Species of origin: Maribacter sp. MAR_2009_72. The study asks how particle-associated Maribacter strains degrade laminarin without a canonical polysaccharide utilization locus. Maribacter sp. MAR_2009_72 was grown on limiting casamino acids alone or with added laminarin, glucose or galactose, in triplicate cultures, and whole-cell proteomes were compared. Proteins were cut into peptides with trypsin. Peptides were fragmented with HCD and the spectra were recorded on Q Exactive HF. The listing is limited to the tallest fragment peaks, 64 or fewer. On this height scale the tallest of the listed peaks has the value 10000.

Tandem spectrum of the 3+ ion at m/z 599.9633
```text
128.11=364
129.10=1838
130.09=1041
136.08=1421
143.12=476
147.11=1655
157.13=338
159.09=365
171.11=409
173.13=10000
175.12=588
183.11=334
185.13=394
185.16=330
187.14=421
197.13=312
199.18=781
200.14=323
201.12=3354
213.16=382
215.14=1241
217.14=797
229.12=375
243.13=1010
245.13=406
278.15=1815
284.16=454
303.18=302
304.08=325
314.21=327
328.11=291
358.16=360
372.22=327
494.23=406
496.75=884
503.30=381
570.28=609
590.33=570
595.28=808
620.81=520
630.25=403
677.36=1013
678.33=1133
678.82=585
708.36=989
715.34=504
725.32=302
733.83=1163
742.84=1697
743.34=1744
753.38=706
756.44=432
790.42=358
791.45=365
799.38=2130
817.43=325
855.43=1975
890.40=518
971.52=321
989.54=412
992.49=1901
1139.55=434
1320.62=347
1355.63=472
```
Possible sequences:
  SLIEDTFHFLTSEMK (0.99)
PTMs: none; Formula: C81H124N18O26S; Share of listed intensity explained: 69%; Cleavages seen: 12 of 14; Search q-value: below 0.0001; Observed mass: 1796.868 Da; Order not fixed by the main ion series: S1-L2, S12-E13
Explained peaks:
ion	m/z
a2	173.13
b2	201.12
y13^2	799.38
y7	855.43
y8	992.49
y1-18	129.10
y2	278.15
y12^2 isotope	743.34
y12^2	742.84
y1	147.11
LT internal	215.14
y12-18^2	733.83
y1-17	130.09
IE internal	243.13
y6	708.36
y8^2	496.75
y5	595.28
y9^2	570.28
y10^2	620.81
y11	1355.63
y9	1139.55
LT-28 internal	187.14
y4	494.23
IED internal	358.16
b2-18	183.11
b3	314.21
LT-18 internal	197.13